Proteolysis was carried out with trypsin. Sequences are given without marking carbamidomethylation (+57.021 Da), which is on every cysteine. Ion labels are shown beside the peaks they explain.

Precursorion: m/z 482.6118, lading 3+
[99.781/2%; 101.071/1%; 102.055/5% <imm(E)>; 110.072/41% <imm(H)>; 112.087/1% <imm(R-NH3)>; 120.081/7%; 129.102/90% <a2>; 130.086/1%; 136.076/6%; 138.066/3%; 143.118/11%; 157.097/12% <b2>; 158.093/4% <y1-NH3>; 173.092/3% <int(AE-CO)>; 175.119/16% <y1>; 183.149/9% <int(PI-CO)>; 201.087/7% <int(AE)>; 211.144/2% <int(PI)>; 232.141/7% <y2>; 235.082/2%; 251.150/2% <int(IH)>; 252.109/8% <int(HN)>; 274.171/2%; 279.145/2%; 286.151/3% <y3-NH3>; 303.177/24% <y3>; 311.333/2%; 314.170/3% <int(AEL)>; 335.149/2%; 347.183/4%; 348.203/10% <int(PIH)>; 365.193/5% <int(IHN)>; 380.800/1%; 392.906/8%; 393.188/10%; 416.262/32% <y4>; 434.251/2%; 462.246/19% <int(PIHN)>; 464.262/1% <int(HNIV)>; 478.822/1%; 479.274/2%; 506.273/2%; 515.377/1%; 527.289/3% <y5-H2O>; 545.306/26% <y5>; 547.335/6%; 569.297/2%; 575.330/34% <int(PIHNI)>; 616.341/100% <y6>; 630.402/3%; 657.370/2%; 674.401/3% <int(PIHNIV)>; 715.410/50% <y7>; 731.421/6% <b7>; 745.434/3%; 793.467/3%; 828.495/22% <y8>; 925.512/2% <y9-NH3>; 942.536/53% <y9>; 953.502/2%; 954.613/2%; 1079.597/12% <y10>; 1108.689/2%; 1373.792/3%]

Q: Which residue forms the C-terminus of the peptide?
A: R, that is, arginine.

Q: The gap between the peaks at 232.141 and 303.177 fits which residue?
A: The gap equals 71.036 and corresponds to alanine (A), which has a residue mass of 71.037.

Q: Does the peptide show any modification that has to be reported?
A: No modifications to list.

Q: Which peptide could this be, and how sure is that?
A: GVPIHNIVAELAGR, probability 0.99

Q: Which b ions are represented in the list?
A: b2 and b7.

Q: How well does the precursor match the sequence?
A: Theoretical m/z 482.6123; mass error -1.0 ppm.

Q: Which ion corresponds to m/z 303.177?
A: The peak at m/z 303.177 comes from y3, that is, the last 3 residues (AGR), charge 1+.

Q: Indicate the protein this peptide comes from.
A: Pyruvate dehydrogenase E1 component subunit alpha (G4VT40), residues 127 to 140; the same sequence is also encoded elsewhere (other genes: 1).